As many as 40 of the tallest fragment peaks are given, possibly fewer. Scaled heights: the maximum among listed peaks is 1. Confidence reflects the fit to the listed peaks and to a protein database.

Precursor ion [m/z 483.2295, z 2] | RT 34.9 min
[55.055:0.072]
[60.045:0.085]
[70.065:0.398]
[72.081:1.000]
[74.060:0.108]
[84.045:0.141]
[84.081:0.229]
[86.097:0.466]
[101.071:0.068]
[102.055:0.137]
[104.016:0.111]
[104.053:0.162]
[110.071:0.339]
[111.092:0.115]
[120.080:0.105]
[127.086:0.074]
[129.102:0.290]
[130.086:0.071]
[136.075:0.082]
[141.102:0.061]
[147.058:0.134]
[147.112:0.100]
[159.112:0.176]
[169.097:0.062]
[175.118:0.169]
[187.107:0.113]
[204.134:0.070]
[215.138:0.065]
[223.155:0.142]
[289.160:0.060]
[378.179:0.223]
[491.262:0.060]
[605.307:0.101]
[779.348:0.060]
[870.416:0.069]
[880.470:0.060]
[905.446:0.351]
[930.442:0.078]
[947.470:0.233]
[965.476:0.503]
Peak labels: 60.045 (imm S), 72.081 (imm V), 84.081 (imm K-NH3), 86.097 (imm L/I), 129.102 (y(1)-H2O), 130.086 (y(1)-NH3), 147.112 (y(1)), 159.112 (a(2)), 169.097 (b(2)-H2O), 187.107 (b(2)), 204.134 (y(2)), 378.179 (y(3)), 491.262 (y(4)), 605.307 (y(5)), 779.348 (y(6))
Top hit: VSC(pam)NIC(pam)GK
Assignment confidence: very strong, 99%
Modifications: propionamide on C3 and propionamide on C6 | Elemental formula: C38H68N12O13S2 | Calculated mass: 964.4470 Da | Error: -2.7 ppm | Bond coverage: 6 of 7 | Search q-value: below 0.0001 | Source protein: Vascular endothelial zinc finger 1 (VEZF1, Q14119) | Organism: Homo sapiens | Measured neutral mass: 964.444 Da | Order not shown by the fragments: V1-S2

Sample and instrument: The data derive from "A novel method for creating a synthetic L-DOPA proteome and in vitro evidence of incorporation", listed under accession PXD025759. Organism of origin: Homo sapiens. Recorded for this sample: strain: SH-SY5Y; material: cell lysate tryptic digest (pooled, untreated cells); treatment: none (unconverted control digest); dose: none. Proteolytic enzyme: trypsin. Data acquired on Q Exactive.